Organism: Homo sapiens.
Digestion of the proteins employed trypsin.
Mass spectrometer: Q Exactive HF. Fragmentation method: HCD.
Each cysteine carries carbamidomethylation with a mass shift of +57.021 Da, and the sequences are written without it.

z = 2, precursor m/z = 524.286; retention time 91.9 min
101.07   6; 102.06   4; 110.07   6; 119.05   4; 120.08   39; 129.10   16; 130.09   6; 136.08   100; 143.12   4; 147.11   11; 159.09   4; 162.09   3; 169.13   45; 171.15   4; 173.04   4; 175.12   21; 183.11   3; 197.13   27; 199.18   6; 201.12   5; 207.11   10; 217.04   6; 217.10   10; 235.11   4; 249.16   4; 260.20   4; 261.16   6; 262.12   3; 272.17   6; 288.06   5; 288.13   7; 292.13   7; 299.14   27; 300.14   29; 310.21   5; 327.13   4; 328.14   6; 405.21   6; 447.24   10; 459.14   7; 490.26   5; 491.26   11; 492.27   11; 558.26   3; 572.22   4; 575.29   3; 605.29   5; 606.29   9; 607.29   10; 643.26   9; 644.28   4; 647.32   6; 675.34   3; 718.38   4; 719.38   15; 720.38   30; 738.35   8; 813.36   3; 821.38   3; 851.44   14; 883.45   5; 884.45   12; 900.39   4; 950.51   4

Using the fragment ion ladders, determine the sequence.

In neutral form, the 2+ precursor at m/z 524.286 has a mass of 1046.557 Da.

y fragments, read from the C-terminus, starting with one water and one proton (19.018):
y1 147.11: +128.09 = K
y2 261.16: +114.05 = N
y3 447.24: +186.08 = W
y4 575.29: +128.05 = Q
y5 738.35: +163.06 = Y
y6 851.44: +113.09 = L/I
y7 950.51: +99.07 = V
Beyond the last y ion, up to the whole peptide (MH+): 97.05 = P

b ions, from the N-terminus, starting at a proton (1.007):
b2 197.13: +196.12 = a gap that may be P + V (this step gives no order)
b3 310.21: +113.08 = L/I

The peptide PVIYQWNK is the match, with a theoretical mass of 1046.555 Da. Telling L from I takes more than these masses.

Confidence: 0.99
Ions assigned: immonium Q = 101.07, y1-H2O = 129.10, y1-NH3 = 130.09, immonium Y = 136.08, y1 = 147.11, immonium W = 159.09, a2 = 169.13, b2 = 197.13, y2 = 261.16, b3 = 310.21, int. IYQ = 405.21, y3 = 447.24, y4-NH3 = 558.26, y4 = 575.29, y5 = 738.35, y6 = 851.44, b7-H2O = 883.45, y7 = 950.51